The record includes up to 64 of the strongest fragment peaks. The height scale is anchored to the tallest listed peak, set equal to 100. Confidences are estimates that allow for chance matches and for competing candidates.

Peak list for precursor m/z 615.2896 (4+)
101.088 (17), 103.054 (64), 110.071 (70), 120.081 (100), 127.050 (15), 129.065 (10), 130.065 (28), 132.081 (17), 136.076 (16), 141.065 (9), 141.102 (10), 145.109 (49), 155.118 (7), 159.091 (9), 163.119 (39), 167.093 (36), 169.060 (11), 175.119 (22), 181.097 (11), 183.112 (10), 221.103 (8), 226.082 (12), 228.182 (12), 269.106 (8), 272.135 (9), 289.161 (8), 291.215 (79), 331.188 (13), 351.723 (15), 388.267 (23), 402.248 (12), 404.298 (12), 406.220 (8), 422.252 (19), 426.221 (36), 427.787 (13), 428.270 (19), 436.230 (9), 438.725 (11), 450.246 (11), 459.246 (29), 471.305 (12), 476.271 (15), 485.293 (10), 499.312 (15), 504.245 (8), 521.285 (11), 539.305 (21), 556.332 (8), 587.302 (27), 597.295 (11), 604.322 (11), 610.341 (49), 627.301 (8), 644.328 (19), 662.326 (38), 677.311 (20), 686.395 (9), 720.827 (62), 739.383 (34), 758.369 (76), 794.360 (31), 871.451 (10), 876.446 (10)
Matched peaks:
110.071: imm H
120.081: imm F
145.109: whole tag
159.091: imm W
175.119: y1+
269.106: internal MH
272.135: y2-NH3+
289.161: y2+
331.188: b1+
426.221: y3+
436.230: internal ALHN
438.725: y7++
459.246: b2+
504.245: y8++
539.305: y4+
587.302: b3+
597.295: y10++
610.341: y5+
627.301: b4-NH3+
644.328: b4+
677.311: y11++
720.827: y12++
739.383: y6+
758.369: b5+
794.360: y13++
871.451: b6+
876.446: y7+
ID: (itraq4)-WQQGNIFSC(cam)SVMHEALHNR (90%)
Modified residues: an iTRAQ 4-plex tag on the N-terminus and carbamidomethylation on C9
Chemical formula: C103[13C]3H160N33[15N]O30S2
Explained intensity: 53%
Cleavages seen: 17 of 18
Protein: Immunoglobulin heavy constant gamma 3 (IGHG3, P01860)
Position in protein: 347-365
Protein's organism: Homo sapiens

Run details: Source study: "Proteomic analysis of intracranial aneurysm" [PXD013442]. Sample from Homo sapiens. The digest was prepared with trypsin. Instrument: LTQ Orbitrap (fragmentation by HCD).